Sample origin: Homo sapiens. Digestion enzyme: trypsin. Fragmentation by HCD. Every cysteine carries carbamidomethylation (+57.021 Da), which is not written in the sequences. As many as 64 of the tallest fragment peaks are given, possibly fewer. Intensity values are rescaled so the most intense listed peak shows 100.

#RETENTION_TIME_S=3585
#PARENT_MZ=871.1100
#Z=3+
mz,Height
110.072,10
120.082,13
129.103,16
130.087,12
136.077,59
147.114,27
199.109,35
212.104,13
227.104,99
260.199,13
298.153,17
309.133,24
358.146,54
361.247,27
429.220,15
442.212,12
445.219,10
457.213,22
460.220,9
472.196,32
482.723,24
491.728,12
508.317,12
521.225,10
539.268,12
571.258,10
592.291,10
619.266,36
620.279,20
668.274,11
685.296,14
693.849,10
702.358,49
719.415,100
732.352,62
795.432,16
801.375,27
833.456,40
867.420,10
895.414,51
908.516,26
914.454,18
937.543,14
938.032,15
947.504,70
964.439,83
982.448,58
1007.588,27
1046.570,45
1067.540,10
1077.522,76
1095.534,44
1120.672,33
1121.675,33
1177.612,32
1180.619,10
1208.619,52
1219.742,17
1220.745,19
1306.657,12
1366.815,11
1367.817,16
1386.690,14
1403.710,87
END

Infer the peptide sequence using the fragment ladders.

Since the precursor at m/z 871.1100 has charge 3+, its neutral mass is 2610.308 Da.

y-ion ladder, read starting at the C-terminus, from H2O plus a proton (19.018):
y1 147.114: +128.096 = K
y2 260.199: +113.085 = L/I
y3 361.247: +101.048 = T
y4 508.317: +147.070 = F
y6 719.415: +211.098 = a mass that would fit N + P
y7 833.456: +114.041 = N
y8 947.504: +114.048 = N
y9 1046.570: +99.066 = V
y10 1177.612: +131.042 = M
y11 1306.657: +129.045 = E
y12 1403.710: +97.053 = P
Between the last y ion and the whole peptide (MH+): 1207.61 = a gap (residues unknown)

b-ion series, N-terminus onward, starting at 1.007 (a proton):
b? 309.133: +308.126 = a gap (residues unknown)
b? 472.196: +163.063 = Y
b? 619.266: +147.070 = F
b? 732.352: +113.086 = L/I
b? 895.414: +163.062 = Y
b? 982.448: +87.034 = S
b? 1095.534: +113.086 = L/I
b? 1208.619: +113.085 = L/I

Putting the steps together: [308.126]YFLYSLLPEMVNN[211.098]FTLK. This is not a full sequence. Any L could be I.

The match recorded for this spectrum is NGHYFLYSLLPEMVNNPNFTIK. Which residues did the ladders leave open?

The gap of 308.126 is NGH, calculated 308.123.
The gap of 211.098 is PN, calculated 211.096.
Peptide mass: 2610.294 Da (calculated).

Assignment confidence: 0.99
Peak assignments: 147.114 is y1+ | 260.199 is y2+ | 361.247 is y3+ | 508.317 is y4+ | 719.415 is y6+ | 833.456 is y7+ | 947.504 is y8+ | 1046.570 is y9+ | 1177.612 is y10+ | 1306.657 is y11+ | 1403.710 is y12+ | 702.358 is y12++ | 309.133 is b3+ | 472.196 is b4+ | 619.266 is b5+ | 732.352 is b6+ | 895.414 is b7+ | 982.448 is b8+ | 491.728 is b8++ | 1095.534 is b9+ | 1208.619 is b10+ | 129.103 is y1-H2O+ | 130.087 is y1-NH3+ | 1386.690 is y12-NH3+ | 693.849 is y12-NH3++ | 964.439 is b8-H2O+ | 482.723 is b8-H2O++ | 1077.522 is b9-H2O+ | 539.268 is b9-H2O++ | 867.420 is a7+ | 1067.540 is a9+ | 1180.619 is a10+ | 199.109 is internal PE-CO | 212.104 is internal NP | 227.104 is internal PE | 358.146 is internal PEM | 457.213 is internal PEMV | 460.220 is internal PNFT | 571.258 is internal PEMVN | 110.072 is imm(H) | 120.082 is imm(F) | 136.077 is imm(Y)